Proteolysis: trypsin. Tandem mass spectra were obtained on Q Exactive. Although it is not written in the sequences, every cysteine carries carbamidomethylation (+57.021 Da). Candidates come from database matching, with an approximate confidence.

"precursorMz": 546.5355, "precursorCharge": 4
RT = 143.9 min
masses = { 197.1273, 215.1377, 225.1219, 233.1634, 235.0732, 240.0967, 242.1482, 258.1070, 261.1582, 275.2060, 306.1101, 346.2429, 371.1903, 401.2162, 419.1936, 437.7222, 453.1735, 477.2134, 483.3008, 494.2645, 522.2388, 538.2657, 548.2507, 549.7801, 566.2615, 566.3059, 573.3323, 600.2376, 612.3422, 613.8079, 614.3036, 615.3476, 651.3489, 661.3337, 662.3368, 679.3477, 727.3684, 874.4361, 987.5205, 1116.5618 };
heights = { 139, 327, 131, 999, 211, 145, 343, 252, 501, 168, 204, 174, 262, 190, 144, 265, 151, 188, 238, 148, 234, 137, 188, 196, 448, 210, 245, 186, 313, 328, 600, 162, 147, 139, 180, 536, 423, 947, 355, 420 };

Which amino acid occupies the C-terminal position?
Lysine (K).

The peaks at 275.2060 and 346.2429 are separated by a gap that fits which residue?
A difference of 71.0369 is observed; it matches alanine (A), residue mass 71.0371.

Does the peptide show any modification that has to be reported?
Yes, report oxidation on M5.

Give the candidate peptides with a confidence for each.
LFASM[Oxidation]IFLQEIFDEHAKK - confident, 99%

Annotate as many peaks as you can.
233.1634 is a2; 235.0732 is int(SM[Oxidation]); 240.0967 is int(QE-H2O); 242.1482 is int(LQ); 258.1070 is int(QE); 261.1582 is b2; 275.2060 is y2; 306.1101 is int(ASM[Oxidation]); 346.2429 is y3; 371.1903 is int(LQE); 401.2162 is b4-H2O; 419.1936 is int(ASM[Oxidation]I); 437.7222 is y7++; 453.1735 is int(DEHA); 483.3008 is y4; 494.2645 is y8++; 538.2657 is a5; 548.2507 is b5-H2O; 549.7801 is y9-H2O++; 566.2615 is b5; 612.3422 is y5; 613.8079 is y10-H2O++; 614.3036 is y10-NH3++; 615.3476 is b6-CH4SO; 651.3489 is a6; 661.3337 is b6-H2O; 679.3477 is b6; 727.3684 is y6; 874.4361 is y7; 987.5205 is y8; 1116.5618 is y9

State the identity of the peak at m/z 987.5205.
The ion at m/z 987.5205 is y8, corresponding to the last 8 residues (IFDEHAKK), charge 1+.

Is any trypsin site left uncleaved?
The enzyme failed to cut after K17, giving a count of 1.

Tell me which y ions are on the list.
y2, y3, y4, y5, y6, y7, y8 and y9.